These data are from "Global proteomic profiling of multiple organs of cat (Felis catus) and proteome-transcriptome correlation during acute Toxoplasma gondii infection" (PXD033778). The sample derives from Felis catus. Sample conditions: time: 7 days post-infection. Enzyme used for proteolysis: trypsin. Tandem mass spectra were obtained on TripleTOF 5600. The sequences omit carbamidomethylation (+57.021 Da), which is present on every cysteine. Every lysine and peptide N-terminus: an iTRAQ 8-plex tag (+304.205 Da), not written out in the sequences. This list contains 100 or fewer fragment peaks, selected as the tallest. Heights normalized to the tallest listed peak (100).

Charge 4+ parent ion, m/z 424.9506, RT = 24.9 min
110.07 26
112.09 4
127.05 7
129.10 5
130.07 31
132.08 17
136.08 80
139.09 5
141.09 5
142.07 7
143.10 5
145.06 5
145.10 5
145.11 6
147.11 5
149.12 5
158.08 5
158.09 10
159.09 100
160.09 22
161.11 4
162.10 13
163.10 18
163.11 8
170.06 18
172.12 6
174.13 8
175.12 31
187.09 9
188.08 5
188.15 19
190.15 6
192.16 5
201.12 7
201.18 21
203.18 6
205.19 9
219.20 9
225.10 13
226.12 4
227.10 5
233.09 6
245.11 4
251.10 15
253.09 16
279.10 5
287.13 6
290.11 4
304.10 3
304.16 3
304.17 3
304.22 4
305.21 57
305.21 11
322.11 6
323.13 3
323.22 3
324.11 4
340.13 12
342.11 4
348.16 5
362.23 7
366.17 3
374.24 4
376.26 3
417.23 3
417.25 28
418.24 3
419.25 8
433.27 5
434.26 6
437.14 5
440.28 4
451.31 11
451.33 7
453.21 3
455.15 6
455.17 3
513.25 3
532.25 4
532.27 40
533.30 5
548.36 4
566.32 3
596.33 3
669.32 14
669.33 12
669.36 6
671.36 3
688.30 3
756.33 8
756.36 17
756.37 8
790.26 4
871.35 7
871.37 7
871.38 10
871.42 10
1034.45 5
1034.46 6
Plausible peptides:
* WGDYDSHDIER - secure, 99%
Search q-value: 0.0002
Protein: MPN domain-containing protein (PRPF8, A0ABI8AJX8)
Location: 1703-1713
Species: Felis catus
Order not fixed by the main ion series: W1-D3
Fragment matches:
110.07	imm. H
112.09	imm. R-NH3
136.08	imm. Y
158.09	y1-NH3
159.09	imm. W
175.12	y1
287.13	y2-NH3
304.16	y2
305.21	tag ion
340.13	int DSH
366.17	int HDI
417.25	y3
453.21	int SHDI
532.27	y4
669.33	y5
756.36	y6
871.38	y7
1034.46	y8